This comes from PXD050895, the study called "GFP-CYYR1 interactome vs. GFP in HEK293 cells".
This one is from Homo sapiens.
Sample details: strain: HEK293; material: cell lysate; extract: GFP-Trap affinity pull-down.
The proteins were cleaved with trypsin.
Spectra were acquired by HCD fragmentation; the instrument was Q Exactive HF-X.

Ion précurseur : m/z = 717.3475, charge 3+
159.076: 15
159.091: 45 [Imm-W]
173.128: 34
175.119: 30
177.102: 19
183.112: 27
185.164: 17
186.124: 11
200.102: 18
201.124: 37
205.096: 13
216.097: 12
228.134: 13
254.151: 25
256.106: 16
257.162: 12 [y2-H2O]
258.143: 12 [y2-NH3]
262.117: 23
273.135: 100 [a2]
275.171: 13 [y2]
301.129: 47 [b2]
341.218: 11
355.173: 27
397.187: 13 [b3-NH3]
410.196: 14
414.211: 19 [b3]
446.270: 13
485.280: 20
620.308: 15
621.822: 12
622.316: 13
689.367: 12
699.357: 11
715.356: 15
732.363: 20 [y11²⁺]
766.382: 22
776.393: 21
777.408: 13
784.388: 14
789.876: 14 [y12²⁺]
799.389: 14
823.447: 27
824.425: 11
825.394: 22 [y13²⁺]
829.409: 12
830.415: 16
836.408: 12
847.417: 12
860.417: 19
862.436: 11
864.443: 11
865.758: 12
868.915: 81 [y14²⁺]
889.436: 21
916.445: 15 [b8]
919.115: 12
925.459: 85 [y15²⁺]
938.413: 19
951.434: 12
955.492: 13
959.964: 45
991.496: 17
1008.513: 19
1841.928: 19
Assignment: NWLSADTKEERDLWMQK
P(correct): 90%
Molecular formula: C94H144N26O30S
Explained intensity: 36%
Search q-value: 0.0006
From protein: Anillin (ANLN, Q9NQW6)
Observed mass: 2149.021 Da
Stretches of unproven order: N1-W2, T7-K8, E9-M15, Q16-K17